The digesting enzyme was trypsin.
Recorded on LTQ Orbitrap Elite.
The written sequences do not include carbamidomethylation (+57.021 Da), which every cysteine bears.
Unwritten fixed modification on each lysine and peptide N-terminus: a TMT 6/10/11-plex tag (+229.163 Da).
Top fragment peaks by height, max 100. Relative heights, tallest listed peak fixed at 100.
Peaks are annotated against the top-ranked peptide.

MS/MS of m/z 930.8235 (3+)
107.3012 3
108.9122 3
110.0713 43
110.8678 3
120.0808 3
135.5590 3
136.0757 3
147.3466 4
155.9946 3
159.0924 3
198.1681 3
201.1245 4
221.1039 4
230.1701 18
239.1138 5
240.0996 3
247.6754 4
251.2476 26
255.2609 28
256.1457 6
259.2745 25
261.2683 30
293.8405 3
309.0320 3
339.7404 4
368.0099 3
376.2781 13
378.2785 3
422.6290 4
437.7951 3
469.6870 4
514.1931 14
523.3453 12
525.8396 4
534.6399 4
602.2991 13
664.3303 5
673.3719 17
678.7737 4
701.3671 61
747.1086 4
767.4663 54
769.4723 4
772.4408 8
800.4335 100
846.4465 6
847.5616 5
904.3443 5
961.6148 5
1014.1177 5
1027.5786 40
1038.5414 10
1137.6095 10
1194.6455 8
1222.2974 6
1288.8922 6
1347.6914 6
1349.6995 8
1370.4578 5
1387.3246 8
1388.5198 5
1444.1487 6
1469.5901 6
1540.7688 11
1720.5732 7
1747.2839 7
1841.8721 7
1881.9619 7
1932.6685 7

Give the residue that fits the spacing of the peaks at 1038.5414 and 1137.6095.
Gap of 99.0681 observed, consistent with residue mass 99.0684 for valine (V).

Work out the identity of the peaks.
{"y1": 376.2781, "y2": 523.3453, "y4": 767.4663, "y6": 1027.5786, "y10": 1540.7688, "b4": 602.2991, "b5": 701.3671, "b6": 800.4335, "b8": 1038.5414, "b9": 1137.6095, "a5": 673.3719, "a6": 772.4408, "int TV": 201.1245, "int HT-H2O": 221.1039, "int HT": 239.1138, "int PWDD": 514.1931, "H immonium": 110.0713, "F immonium": 120.0808, "Y immonium": 136.0757, "W immonium": 159.0924, "whole tag": 230.1701}

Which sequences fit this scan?
EGEGVVHTVIPWDDPYPFFK, probability 0.99

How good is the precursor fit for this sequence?
theoretical_mz=930.8230; error=+0.6 ppm.

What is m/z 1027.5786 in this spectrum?
You are looking at y6 at m/z 1027.5786, which corresponds to the last 6 residues (PYPFFK), charge 1+.